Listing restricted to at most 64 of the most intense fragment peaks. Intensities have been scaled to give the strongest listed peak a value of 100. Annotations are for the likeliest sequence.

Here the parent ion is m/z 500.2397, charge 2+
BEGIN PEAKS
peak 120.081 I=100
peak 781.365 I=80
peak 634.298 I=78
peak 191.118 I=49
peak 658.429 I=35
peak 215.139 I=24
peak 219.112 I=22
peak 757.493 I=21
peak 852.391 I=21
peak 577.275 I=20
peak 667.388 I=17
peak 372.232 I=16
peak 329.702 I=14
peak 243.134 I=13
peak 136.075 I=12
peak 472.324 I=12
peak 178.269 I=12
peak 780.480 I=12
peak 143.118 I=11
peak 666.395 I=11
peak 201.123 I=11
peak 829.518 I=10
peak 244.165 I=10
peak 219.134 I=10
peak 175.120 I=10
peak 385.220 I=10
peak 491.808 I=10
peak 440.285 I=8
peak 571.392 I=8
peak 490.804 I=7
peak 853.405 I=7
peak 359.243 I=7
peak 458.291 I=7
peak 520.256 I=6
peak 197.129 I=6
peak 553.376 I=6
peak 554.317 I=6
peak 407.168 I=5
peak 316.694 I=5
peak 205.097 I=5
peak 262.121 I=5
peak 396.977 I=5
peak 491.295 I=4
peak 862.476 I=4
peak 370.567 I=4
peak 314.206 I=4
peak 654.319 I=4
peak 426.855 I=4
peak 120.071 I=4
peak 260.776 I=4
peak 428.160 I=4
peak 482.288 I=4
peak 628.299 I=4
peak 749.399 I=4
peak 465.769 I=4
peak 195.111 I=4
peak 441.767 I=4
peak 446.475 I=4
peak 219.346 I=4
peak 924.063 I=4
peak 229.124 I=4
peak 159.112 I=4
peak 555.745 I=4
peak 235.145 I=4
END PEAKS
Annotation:
  175.120 y1 +R
  407.168 y3 +CE
  520.256 y4 +L
  577.275 y5 +G
  634.298 y6 +G
  781.365 y7 +F
  852.391 y8 +A
  219.112 b2 +FA
  191.118 a2
  205.097 internal-FG
  120.081 imm F
Ranking:
* FAFGGLCER - 0.99
Modifications: none; Mass error: +0.5 ppm; Share of listed intensity explained: 48%; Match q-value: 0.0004; Protein match: DNA-dependent protein kinase catalytic subunit (PRKDC, P78527); Location: 1519-1527; Precursor neutral mass: 998.465 Da; Order taken from the database: C7-E8

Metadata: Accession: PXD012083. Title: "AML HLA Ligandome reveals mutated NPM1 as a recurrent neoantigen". The sample material stems from Homo sapiens. Recorded for this sample: clinical group: acute myeloid leukemia; extract: HLA-bound peptides (immunoprecipitation). The analysis was done without digesting the sample with a protease. Note that fragmentation was by HCD.